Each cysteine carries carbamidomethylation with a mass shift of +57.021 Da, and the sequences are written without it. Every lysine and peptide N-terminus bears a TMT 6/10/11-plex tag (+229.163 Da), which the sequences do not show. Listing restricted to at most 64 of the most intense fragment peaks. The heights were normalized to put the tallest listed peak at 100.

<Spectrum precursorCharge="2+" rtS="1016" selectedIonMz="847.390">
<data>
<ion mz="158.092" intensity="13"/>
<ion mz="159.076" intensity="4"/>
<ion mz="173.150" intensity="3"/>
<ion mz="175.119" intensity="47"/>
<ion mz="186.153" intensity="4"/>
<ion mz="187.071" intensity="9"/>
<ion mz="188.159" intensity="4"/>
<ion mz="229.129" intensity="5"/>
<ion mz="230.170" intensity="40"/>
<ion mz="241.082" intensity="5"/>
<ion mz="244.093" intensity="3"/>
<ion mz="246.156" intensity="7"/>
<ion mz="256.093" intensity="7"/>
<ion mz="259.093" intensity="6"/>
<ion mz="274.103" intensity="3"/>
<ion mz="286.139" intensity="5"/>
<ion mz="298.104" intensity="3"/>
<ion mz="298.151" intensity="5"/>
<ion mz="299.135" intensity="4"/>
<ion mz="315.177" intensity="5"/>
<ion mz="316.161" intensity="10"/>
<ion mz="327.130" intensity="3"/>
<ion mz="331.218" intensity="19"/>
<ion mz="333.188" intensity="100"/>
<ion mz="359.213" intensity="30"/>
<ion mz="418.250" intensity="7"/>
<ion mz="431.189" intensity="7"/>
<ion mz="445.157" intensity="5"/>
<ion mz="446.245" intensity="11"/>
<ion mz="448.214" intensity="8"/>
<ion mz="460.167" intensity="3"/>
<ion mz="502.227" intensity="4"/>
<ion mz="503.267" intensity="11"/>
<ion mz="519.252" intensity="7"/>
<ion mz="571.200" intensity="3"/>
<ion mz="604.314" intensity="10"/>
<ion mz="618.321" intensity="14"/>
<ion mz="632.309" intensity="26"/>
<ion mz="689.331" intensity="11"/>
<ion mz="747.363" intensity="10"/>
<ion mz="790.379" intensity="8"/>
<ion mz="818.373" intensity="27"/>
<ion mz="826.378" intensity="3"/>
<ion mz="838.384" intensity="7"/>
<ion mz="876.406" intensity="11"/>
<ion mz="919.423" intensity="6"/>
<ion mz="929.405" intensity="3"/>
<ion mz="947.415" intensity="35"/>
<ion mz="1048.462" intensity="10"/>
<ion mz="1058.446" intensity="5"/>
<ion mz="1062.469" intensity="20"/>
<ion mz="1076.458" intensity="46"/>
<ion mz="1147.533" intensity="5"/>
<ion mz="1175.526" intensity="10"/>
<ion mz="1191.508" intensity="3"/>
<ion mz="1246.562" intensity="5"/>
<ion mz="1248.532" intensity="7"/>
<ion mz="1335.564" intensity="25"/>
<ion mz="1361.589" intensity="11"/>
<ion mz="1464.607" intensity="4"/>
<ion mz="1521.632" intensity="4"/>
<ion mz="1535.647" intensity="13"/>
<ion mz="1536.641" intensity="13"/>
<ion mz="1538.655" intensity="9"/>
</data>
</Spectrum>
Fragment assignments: y1 at 175.119, y2 at 246.156, y3 at 333.188, y4 at 448.214, y5 at 519.252, y6 at 618.321, y7 at 747.363, y8 at 876.406, y10 at 1062.469, y11 at 1191.508, y12 at 1248.532, y13 at 1335.564, b1 at 359.213, b2 at 446.245, b3 at 503.267, b4 at 632.309, b5 at 689.331, b6 at 818.373, b7 at 947.415, b8 at 1076.458, b9 at 1175.526, b10 at 1246.562, b11 at 1361.589, y1-NH3 at 158.092, y2-NH3 at 229.129, y3-H2O at 315.177, y3-NH3 at 316.161, y4-NH3 at 431.189, y5-NH3 at 502.227, b7-H2O at 929.405, b8-H2O at 1058.446, a1 at 331.218, a2 at 418.250, a4 at 604.314, a6 at 790.379, a7 at 919.423, a8 at 1048.462, a9 at 1147.533, precursor-H2O(2+) at 838.384, int(SA) at 159.076, int(GE) at 187.071, int(EE-H2O) at 241.082, int(GEG) at 244.093, int(SGE-H2O) at 256.093, int(EE) at 259.093, int(SGE) at 274.103, int(VAD) at 286.139, int(EGEE) at 445.157, whole tag at 230.170
Top hit: ESGEGEEEVADSAR - 99%
Calculated monoisotopic mass: 1692.7641 Da
Matched intensity: 90%
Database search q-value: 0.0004
Observed mass: 1692.765 Da

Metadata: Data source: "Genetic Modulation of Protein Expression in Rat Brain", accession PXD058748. Sample origin: Rattus norvegicus. Sample details: material: whole brain. Proteins were proteolysed with trypsin. Spectra from Orbitrap Fusion, fragmentation method HCD.